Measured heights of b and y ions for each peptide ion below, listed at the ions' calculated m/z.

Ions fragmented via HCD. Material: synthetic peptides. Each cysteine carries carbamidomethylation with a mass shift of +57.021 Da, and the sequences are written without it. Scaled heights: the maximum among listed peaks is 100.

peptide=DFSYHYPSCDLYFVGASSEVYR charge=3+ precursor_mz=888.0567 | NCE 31
175.1190 22 y1
263.1026 10 b2
338.1823 7 y2
350.1347 6 b3
406.2009 1 y7(2+)
437.2507 12 y3
484.2458 4 y9(2+)
499.2061 1 b8(2+)
513.1980 1 b4
557.7800 1 y10(2+)
566.2933 6 y4
636.7349 14 b10(2+)
639.3117 1 y11(2+)
650.2569 10 b5
653.3253 17 y5
693.2770 6 b11(2+)
740.3574 27 y6
753.3672 1 y13(2+)
774.8087 2 b12(2+)
811.3945 25 y7
813.3203 16 b6
848.3428 3 b13(2+)
868.4159 100 y8
926.3878 1 b15(2+)
961.9064 1 b16(2+)
967.4843 23 y9
997.4050 2 b8
1114.5527 18 y10
1157.4357 4 b9
1272.4626 13 b10
1277.6161 5 y11
1385.5466 12 b11
1390.7002 1 y12
1505.7271 1 y13
1548.6100 3 b12
1695.6785 1 b13
1752.7898 1 y15
1851.7683 1 b15

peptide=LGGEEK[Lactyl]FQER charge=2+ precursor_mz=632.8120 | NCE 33
171.1128 6 b2
175.1190 82 y1
228.1343 14 b3
304.1616 72 y2
357.1768 38 b4
390.2060 100 y5(2+)
432.2201 6 y3
908.4472 54 y6
1037.4899 9 y7
1151.5327 76 y9

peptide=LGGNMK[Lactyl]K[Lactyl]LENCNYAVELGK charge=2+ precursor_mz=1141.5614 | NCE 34
147.1128 47 y1
171.1128 24 b2
204.1343 100 y2
228.1343 37 b3
317.2183 89 y3
342.1772 38 b4
446.2609 89 y4
473.2177 45 b5
545.3293 58 y5
616.3665 57 y6
673.3338 37 b6
779.4298 27 y7
873.4499 42 b7
893.4727 19 y8

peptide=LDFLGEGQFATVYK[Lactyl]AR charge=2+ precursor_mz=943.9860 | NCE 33
175.1190 21 y1
229.1183 28 b2
246.1561 12 y2
376.1867 36 b3
446.2722 10 y3
609.3355 28 y4
708.4039 14 y5
809.4516 31 y6
880.4887 43 y7
1027.5571 51 y8
1155.6157 16 y9
1212.6372 74 y10
1341.6797 22 y11
1398.7012 100 y12
1511.7853 11 y13